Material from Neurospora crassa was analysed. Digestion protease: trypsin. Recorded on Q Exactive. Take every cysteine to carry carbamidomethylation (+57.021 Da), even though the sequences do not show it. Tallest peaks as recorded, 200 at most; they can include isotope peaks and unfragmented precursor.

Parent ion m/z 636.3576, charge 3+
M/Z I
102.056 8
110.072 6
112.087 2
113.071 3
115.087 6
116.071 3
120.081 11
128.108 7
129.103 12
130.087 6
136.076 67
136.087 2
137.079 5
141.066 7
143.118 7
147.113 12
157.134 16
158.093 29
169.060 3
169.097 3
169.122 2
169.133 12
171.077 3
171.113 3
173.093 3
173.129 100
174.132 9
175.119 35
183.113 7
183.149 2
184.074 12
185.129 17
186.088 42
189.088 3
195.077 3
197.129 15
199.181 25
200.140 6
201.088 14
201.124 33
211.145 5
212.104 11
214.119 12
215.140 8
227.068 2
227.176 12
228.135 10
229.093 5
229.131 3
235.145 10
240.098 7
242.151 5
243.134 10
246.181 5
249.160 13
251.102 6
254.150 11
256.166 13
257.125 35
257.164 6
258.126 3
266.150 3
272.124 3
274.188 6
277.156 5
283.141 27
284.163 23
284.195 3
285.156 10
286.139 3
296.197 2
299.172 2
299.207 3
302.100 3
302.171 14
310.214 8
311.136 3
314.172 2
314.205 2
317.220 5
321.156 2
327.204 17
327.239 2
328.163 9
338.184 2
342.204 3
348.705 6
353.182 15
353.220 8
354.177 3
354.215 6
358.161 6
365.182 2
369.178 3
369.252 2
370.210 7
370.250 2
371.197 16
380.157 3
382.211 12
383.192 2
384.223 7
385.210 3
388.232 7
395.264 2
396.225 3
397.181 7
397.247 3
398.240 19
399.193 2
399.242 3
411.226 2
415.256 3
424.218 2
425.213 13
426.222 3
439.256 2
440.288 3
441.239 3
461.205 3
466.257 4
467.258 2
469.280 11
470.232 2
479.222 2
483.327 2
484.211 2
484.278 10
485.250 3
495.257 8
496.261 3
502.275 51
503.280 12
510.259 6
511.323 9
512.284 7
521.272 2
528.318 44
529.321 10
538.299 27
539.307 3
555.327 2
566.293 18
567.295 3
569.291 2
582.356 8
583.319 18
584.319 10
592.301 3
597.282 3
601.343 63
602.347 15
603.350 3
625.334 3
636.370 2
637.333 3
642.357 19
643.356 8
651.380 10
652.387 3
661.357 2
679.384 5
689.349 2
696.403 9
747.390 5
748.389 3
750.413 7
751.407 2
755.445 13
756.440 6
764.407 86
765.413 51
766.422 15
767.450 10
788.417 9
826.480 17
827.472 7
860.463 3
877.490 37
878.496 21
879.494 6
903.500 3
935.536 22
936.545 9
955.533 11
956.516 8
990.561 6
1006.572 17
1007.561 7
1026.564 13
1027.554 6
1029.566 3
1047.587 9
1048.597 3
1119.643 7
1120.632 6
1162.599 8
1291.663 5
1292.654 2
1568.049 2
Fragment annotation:
mz,ion
175.119,y1 +R
338.184,y2 +Y
425.213,y3 +S
538.299,y4 +L
651.380,y5 +L
935.536,y8 +GLN
1006.572,y9 +A
1119.643,y10 +L
227.176,b2 +IL
342.204,b3 +D
592.301,b5 +YS
689.349,b6 +P
788.417,b7 +V
1029.566,b10 +LAG
158.093,y1-17
321.156,y2-17
521.272,y4-17
601.343,y11-17^2
199.181,a2
314.205,a3
661.357,a6
242.151,internal LAG
266.150,internal SPV-18
284.163,internal SPV
284.195,internal VLA
285.156,internal GLN
310.214,internal PVL
397.247,internal SPVL
398.240,internal GLNL
112.087,immonium R-17
136.076,immonium Y
137.079,immonium Y 13C
399.242,internal GLNL 13C
539.307,y4 13C
652.387,y5 13C
936.545,y8 13C
Best candidate: ILDYSPVLAGLNLLSYR [0.99]
Modifications: none
Chemical formula: C89H143N21O25
Monoisotopic mass: 1906.0564 Da
Bonds covered: 13 of 16
Protein: DUF6604 domain-containing protein (NCU17105, V5IKP8)
Measured neutral mass: 1906.051 Da